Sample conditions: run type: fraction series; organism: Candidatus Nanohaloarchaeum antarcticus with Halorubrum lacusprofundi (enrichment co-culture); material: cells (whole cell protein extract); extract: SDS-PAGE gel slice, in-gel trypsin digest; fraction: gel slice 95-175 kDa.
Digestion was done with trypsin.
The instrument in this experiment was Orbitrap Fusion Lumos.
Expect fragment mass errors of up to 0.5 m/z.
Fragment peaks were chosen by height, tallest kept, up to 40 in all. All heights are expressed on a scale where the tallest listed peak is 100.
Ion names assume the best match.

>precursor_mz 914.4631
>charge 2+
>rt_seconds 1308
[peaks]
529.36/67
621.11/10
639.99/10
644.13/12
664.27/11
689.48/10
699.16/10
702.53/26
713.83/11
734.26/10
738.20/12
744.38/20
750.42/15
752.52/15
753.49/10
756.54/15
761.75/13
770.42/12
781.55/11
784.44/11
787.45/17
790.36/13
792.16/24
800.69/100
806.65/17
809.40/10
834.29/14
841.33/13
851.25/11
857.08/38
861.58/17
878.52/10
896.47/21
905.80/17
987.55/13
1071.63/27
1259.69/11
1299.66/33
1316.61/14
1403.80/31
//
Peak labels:
800.69 y15(2+)
529.36 y4
857.08 y16(2+)
1299.66 b13
1403.80 y13
702.53 y13(2+)
905.80 parent-H2O(2+)
1316.61 y12
987.55 y8
841.33 b9
644.13 y5
1259.69 y11
Proposed peptides:
* DLPVSGSGQNKTDPKER | almost certain
Modified residues: none
Monoisotopic mass: 1826.9123 Da
Mass error: -0.3 ppm
Intensity explained: 49%
Bond coverage: 8 of 16
Order taken from the database: P3-V4, S7-Q9, N10-T12, P14-R17